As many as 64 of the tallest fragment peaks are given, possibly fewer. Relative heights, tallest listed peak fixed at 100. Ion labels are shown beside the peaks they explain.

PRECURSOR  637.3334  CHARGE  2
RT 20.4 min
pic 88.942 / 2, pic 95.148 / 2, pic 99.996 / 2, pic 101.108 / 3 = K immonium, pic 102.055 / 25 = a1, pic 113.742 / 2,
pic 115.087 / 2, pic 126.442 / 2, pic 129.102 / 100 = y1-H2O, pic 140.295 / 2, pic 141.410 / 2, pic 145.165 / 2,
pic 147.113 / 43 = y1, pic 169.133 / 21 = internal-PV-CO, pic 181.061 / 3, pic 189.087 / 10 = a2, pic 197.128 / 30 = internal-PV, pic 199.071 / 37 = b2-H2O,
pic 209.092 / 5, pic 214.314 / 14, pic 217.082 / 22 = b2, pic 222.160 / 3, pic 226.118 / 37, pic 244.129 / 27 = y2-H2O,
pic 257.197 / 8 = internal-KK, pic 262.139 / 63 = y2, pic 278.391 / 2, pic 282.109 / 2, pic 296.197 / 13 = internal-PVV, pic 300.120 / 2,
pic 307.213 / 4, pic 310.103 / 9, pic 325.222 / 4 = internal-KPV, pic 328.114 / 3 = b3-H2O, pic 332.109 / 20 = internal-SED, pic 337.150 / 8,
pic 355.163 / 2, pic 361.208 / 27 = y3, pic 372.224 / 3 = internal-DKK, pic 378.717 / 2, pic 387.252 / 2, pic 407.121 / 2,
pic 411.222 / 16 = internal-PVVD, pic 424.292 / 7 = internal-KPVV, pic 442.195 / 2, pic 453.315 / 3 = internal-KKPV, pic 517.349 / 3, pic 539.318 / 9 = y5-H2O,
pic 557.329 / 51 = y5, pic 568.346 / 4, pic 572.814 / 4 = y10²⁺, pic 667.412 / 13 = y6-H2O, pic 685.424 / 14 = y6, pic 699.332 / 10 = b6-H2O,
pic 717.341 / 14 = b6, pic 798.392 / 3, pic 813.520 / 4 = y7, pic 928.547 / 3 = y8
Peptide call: [+42.0106]-SSEDKKPVVDK
ID confidence: very strong
Also possible: n/a
Chemical formula: C54H92N14O21 | Precursor error: -3.1 ppm | Source protein: Ran-specific GTPase-activating protein 1 (YRB1, P41920) | Protein positions: 2-12 | Species: Saccharomyces cerevisiae | Order taken from the database: P7-V8

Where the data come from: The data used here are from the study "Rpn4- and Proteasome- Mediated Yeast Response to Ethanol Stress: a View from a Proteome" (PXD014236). This one is from Saccharomyces cerevisiae. Conditions of this sample: medium: YPD. Peptides were produced with trypsin as the protease. Which instrument? Q Exactive HF.